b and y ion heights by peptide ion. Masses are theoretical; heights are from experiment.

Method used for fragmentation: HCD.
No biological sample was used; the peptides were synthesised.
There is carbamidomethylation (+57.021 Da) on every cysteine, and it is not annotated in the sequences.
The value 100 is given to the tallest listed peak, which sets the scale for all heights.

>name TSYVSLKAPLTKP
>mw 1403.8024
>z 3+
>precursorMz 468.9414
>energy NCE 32
m/z	интенсивность [%]	отнесение
116.071	100	y1
189.087	30	b2
244.166	15	y2
278.179	21	y5^2
345.213	9	y3
352.150	6	b3
458.297	4	y4
477.803	11	y9^2
527.337	15	y10^2
555.350	19	y5
608.869	9	y11^2
626.387	11	y6
652.385	11	y12^2
754.482	10	y7
850.467	5	b8
867.566	4	y8
954.598	13	y9
1060.604	7	b10

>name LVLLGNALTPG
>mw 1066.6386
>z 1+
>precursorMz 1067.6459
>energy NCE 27
m/z	интенсивность [%]	отнесение
173.092	6	y2
213.160	11	b2
274.140	9	y3
326.244	33	b3
439.328	14	b4
496.349	10	b5
610.392	18	b6
629.325	2	y7
681.429	100	b7
742.409	4	y8
794.513	44	b8
855.493	5	y9
895.561	95	b9
992.614	3	b10

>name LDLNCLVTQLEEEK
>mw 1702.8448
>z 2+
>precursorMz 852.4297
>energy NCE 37
m/z	интенсивность [%]	отнесение
147.113	21	y1
229.118	67	b2
276.155	33	y2
405.198	40	y3
534.241	31	y4
647.325	57	y5
775.383	19	y6
876.431	100	y7
975.499	63	y8
1088.583	46	y9
1248.614	21	y10

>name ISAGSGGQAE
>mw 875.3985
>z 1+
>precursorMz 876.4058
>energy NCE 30
m/z	интенсивность [%]	отнесение
148.060	15	y1
201.123	11	b2
219.098	29	y2
329.182	12	b4
347.156	57	y3
404.178	21	y4
416.214	14	b5
461.199	36	y5
473.235	16	b6
530.257	22	b7
548.231	32	y6
605.253	74	y7
658.315	100	b8
676.290	71	y8
729.353	63	b9
763.322	31	y9

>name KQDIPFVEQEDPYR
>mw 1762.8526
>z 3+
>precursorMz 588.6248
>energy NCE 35
m/z	интенсивность [%]	отнесение
175.119	15	y1
218.121	4	y3^2
257.161	2	b2
291.666	5	b5^2
338.182	4	y2
372.188	5	b3
435.235	100	y3
485.272	35	b4
550.262	17	y4
582.325	7	b5
640.301	2	y10^2
679.305	21	y5
729.393	42	b6
807.363	24	y6
828.461	13	b7
936.406	22	y7
957.504	3	b8
1035.474	5	y8

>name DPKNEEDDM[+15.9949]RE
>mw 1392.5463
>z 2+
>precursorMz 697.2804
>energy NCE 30
m/z	интенсивность [%]	отнесение
213.087	2	b2
341.182	3	b3
451.197	8	y3
566.224	5	y4
591.241	18	y9^2
639.767	100	y10^2
681.251	3	y5
713.310	3	b6
810.293	5	y6
828.337	6	b7
939.336	4	y7
943.364	2	b8
1053.379	15	y8